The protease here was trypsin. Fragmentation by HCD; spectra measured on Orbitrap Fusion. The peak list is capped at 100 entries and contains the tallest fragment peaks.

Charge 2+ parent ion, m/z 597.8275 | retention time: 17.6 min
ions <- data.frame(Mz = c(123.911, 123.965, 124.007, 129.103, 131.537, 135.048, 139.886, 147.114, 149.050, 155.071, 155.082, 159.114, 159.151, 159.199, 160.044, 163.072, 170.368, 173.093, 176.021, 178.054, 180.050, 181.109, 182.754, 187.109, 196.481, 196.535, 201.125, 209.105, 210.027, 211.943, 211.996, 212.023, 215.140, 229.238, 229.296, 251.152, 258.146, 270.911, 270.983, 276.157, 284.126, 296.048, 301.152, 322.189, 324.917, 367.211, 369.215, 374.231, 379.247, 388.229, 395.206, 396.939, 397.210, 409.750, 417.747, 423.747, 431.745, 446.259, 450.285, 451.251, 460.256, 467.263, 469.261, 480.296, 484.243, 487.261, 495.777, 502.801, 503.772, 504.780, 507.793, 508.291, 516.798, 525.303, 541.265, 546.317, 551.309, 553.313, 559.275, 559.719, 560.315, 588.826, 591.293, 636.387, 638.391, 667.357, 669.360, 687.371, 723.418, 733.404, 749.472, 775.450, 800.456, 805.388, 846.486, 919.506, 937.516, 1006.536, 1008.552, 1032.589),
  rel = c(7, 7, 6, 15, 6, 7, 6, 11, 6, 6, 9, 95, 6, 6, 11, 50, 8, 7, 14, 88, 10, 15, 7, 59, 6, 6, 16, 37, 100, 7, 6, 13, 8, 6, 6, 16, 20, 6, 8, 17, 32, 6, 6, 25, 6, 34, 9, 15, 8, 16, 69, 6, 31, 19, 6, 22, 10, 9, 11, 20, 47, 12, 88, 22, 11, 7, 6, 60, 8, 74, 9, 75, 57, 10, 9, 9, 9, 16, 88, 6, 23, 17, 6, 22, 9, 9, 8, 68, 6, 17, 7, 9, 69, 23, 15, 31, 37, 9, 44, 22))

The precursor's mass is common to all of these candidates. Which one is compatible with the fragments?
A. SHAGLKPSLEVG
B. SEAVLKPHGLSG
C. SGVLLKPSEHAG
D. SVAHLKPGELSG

Chosen: D (SVAHLKPGELSG). Matched b and y ions by option: 2 for A, 8 for B, 1 for C and 19 for D.

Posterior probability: 0.99
Annotation: 155.082 (int(PG)), 159.114 (a2+), 163.072 (y2+), 181.109 (int(AH-CO)), 187.109 (b2+), 201.125 (int(LS)), 209.105 (int(AH)), 251.152 (int(HL)), 258.146 (b3+), 276.157 (y3+), 284.126 (int(PGE)), 322.189 (int(AHL)), 367.211 (a4+), 379.247 (int(HLK)), 395.206 (b4+), 397.210 (int(PGEL)), 450.285 (int(AHLK)), 451.251 (b9-H2O++), 460.256 (b9++), 469.261 (y9++), 480.296 (a5+), 484.243 (int(PGELS)), 495.777 (y10-H2O++), 504.780 (y10++), 507.793 (b10-H2O++), 508.291 (b5+), 516.798 (b10++), 541.265 (y6-H2O+), 551.309 (b11-H2O++), 559.275 (y6+), 560.315 (b11++), 588.826 (precursor-H2O++), 636.387 (b6+), 669.360 (y7-H2O+), 687.371 (y7+), 800.456 (y8+), 919.506 (b9+), 937.516 (y9+), 1008.552 (y10+), 1032.589 (b10+)